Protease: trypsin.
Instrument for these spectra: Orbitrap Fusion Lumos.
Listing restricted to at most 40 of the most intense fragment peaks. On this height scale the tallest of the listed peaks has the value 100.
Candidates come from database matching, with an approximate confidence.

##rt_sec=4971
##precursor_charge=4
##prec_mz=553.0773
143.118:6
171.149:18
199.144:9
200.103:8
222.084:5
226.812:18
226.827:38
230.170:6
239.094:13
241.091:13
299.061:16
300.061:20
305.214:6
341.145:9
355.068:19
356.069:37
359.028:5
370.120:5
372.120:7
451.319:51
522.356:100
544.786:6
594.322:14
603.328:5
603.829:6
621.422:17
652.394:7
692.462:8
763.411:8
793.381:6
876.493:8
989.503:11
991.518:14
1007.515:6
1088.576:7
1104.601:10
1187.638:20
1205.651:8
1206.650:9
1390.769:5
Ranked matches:
  VVDQLAHIDLTLAQAVAK[TMTpro] (99%)
Modified residues: a TMTpro tag on K18 | Calculated mass: 2208.2803 Da | Mass error: -0.1 ppm | Matched intensity: 55% | Observed mass: 2208.280 Da | Order taken from the database: D3-H7, L12-Q14
Annotated peaks: 171.15 [a2]; 199.14 [b2]; 200.10 [int AQ]; 305.21 [intact tag]; 451.32 [y1]; 522.36 [y2]; 594.32 [b11-H2O^2]; 603.33 [b11^2]; 603.83 [b11^2 isotope]; 621.42 [y3]; 692.46 [y4]; 763.41 [b7]; 876.49 [b8]; 991.52 [b9]; 1104.60 [b10]; 1187.64 [b11-H2O]; 1205.65 [b11]; 1206.65 [b11 isotope]